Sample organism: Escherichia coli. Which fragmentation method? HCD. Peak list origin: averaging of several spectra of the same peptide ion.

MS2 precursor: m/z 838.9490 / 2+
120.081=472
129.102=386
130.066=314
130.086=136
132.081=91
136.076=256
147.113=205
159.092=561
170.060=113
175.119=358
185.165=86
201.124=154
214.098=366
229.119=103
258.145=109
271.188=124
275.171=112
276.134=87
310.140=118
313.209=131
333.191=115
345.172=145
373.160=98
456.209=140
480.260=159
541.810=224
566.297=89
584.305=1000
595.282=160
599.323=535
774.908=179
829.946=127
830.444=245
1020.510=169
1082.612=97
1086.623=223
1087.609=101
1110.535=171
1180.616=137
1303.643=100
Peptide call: RRPPITVFDDFWK
Reliability: 0.90
Other contenders: nothing close
Formula: C80H117N21O19; Calculated monoisotopic mass: 1675.8835 Da; Backbone bonds with an ion: 5 of 12; Protein: NH(3)-dependent NAD(+) synthetase (nadE, P18843); Protein positions: 262-274; Organism: Escherichia coli; Residues the ladder does not order: P3-D9
Interpreted peaks: 147.11 [y1+ +K]; 333.19 [y2+ +W]; 480.26 [y3+ +F]; 595.28 [y4+ +D]; 313.21 [b2+ +RR]; 1082.61 [b9+]; 541.81 [b9++]; 599.32 [b10++ +D]; 129.10 [y1-H2O+]; 130.09 [y1-NH3+]; 1180.62 [b10-NH3+]; 829.95 [precursor-H2O++]; 120.08 [imm F]; 159.09 [imm W]; 830.44 [precursor-H2O++ M+1]